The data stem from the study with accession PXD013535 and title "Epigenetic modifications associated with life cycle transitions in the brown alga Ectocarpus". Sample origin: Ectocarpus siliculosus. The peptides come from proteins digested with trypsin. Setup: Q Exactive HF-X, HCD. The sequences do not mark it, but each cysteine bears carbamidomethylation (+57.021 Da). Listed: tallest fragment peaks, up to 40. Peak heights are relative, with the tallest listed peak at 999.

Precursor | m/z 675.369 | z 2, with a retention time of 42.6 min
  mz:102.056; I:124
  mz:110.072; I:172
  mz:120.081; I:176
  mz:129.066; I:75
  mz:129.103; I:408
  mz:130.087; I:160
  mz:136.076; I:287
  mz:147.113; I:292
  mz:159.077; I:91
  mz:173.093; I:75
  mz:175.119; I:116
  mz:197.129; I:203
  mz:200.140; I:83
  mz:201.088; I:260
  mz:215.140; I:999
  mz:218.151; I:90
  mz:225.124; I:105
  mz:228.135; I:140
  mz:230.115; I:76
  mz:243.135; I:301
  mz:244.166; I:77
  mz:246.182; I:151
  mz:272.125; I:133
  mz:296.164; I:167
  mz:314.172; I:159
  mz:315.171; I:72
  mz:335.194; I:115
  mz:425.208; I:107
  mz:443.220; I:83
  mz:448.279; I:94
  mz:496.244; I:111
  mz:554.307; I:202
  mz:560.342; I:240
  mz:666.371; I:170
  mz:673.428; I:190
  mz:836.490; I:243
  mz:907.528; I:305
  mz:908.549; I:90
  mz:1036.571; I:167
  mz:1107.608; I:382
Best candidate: EIAEAYLGKEVK (prob. 99%)
Mods: none
Share of listed intensity explained: 78%
Bond coverage: 8 of 11
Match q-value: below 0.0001
From protein: Molecular chaperones HSP70/HSC70, HSP70 superfamily (HSP, D8LI58)
Position in protein: 180-191
Taxon: Ectocarpus siliculosus
Neutral mass: 1348.723 Da
Peak labels:
  mz:102.056; I:124; id:a1
  mz:110.072; I:172; id:n/a
  mz:120.081; I:176; id:n/a
  mz:129.066; I:75; id:n/a
  mz:129.103; I:408; id:y1-H2O
  mz:130.087; I:160; id:y1-NH3
  mz:136.076; I:287; id:Y immonium
  mz:147.113; I:292; id:y1
  mz:159.077; I:91; id:n/a
  mz:173.093; I:75; id:int. AE-CO
  mz:175.119; I:116; id:n/a
  mz:197.129; I:203; id:n/a
  mz:200.140; I:83; id:n/a
  mz:201.088; I:260; id:int. AE
  mz:215.140; I:999; id:a2
  mz:218.151; I:90; id:n/a
  mz:225.124; I:105; id:b2-H2O
  mz:228.135; I:140; id:n/a
  mz:230.115; I:76; id:n/a
  mz:243.135; I:301; id:b2
  mz:244.166; I:77; id:n/a
  mz:246.182; I:151; id:y2
  mz:272.125; I:133; id:int. AEA
  mz:296.164; I:167; id:b3-H2O
  mz:314.172; I:159; id:b3
  mz:315.171; I:72; id:n/a
  mz:335.194; I:115; id:n/a
  mz:425.208; I:107; id:b4-H2O
  mz:443.220; I:83; id:b4
  mz:448.279; I:94; id:n/a
  mz:496.244; I:111; id:b5-H2O
  mz:554.307; I:202; id:y10^2+
  mz:560.342; I:240; id:y5
  mz:666.371; I:170; id:precursor-H2O^2+
  mz:673.428; I:190; id:y6
  mz:836.490; I:243; id:y7
  mz:907.528; I:305; id:y8
  mz:908.549; I:90; id:n/a
  mz:1036.571; I:167; id:y9
  mz:1107.608; I:382; id:y10